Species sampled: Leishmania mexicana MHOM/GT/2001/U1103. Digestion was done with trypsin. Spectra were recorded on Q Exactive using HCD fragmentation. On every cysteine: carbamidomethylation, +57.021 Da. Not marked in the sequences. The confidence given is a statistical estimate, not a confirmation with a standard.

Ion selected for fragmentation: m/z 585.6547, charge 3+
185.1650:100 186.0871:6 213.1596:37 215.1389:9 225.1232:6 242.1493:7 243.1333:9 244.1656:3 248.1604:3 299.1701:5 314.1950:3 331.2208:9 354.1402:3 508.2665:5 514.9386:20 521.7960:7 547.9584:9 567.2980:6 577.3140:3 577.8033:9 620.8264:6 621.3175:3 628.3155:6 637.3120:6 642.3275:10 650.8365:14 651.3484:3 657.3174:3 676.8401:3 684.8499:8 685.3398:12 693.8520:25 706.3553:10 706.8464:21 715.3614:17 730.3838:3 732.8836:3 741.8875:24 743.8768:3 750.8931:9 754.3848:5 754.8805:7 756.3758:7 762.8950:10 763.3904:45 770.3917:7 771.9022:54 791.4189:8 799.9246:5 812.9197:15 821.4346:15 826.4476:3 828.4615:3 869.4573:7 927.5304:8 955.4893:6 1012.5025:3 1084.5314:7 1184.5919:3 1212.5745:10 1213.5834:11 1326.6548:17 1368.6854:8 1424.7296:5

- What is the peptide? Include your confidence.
  LVLEEERLQNAERR
Confidence: confident, 99%

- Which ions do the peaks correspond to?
  331.2208 (y2) | 521.7960 (y8^2+) | 650.8365 (y10^2+) | 715.3614 (y11^2+) | 771.9022 (y12^2+) | 514.9386 (y12^3+) | 821.4346 (y13^2+) | 547.9584 (y13^3+) | 213.1596 (b2) | 869.4573 (b7) | 1424.7296 (b12) | 314.1950 (y2-NH3) | 628.3155 (y5-NH3) | 756.3758 (y6-NH3) | 577.3140 (y9-H2O^2+) | 577.8033 (y9-NH3^2+) | 642.3275 (y10-NH3^2+) | 706.3553 (y11-H2O^2+) | 706.8464 (y11-NH3^2+) | 762.8950 (y12-H2O^2+) | 763.3904 (y12-NH3^2+) | 812.9197 (y13-NH3^2+) | 185.1650 (a2) | 186.0871 (internal NA) | 215.1389 (internal LE-CO) | 225.1232 (internal LE-H2O) | 242.1493 (internal LQ) | 243.1333 (internal LE)